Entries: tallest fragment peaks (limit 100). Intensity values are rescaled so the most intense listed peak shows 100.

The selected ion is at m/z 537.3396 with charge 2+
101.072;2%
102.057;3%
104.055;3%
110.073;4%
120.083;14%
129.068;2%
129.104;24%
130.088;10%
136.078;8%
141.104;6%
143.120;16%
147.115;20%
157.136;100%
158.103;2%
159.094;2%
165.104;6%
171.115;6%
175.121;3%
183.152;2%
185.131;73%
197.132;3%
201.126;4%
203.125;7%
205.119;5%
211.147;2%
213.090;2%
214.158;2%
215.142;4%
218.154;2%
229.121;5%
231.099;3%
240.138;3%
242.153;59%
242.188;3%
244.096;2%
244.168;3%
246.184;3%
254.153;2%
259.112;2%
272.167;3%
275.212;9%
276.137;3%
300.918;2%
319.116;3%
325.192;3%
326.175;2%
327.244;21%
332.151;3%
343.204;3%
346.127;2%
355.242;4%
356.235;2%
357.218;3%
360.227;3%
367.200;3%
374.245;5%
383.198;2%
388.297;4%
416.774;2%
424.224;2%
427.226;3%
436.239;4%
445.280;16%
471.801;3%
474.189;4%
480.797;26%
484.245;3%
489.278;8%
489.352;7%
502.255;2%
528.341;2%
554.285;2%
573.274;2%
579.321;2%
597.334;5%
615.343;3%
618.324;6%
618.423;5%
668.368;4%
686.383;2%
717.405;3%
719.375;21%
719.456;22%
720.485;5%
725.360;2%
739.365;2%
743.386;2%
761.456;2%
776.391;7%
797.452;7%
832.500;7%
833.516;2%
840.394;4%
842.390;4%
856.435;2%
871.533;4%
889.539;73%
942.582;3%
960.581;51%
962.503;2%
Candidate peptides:
- IAGLTETLKK - confident
Modified residues: none
Theoretical neutral mass: 1072.6492 Da
Matched intensity: 58%
Cleavages seen: 7 of 9
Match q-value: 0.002
Protein match: Phosphocarrier protein HPr (ptsH, A0A1D2KKG1)
Residues: 74-83
Taxon: Brochothrix thermosphacta
Precursor neutral mass: 1072.665 Da
Peak identities:
mz,ion
147.115,y1
275.212,y2
388.297,y3
360.227,y6^2
445.280,y8^2
960.581,y9
480.797,y9^2
185.131,b2
242.153,b3
355.242,b4
686.383,b7
129.104,y1-18
130.088,y1-17
871.533,y8-18
942.582,y9-18
668.368,b7-18
157.136,a2
214.158,a3
327.244,a4
101.072,int. AG-28
129.068,int. AG
143.120,int. GL-28
171.115,int. GL
197.132,int. LT-18
213.090,int. TE-18
215.142,int. LT
231.099,int. TE
242.188,int. LK
254.153,int. GLT-18
272.167,int. GLT
332.151,int. TET
343.204,int. AGLT
102.057,imm(E)

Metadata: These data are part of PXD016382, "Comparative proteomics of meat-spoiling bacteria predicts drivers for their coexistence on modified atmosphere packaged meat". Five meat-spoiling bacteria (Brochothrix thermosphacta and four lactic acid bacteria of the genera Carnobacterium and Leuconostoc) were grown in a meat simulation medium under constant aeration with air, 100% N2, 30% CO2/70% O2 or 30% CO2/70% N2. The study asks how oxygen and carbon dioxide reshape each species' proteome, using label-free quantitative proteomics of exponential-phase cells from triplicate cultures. Recorded for this sample: material: bacterial cells; medium: meat simulation medium; time: exponential growth phase. Proteins were proteolysed with trypsin. Note that the data were acquired on Q Exactive HF-X with HCD fragmentation.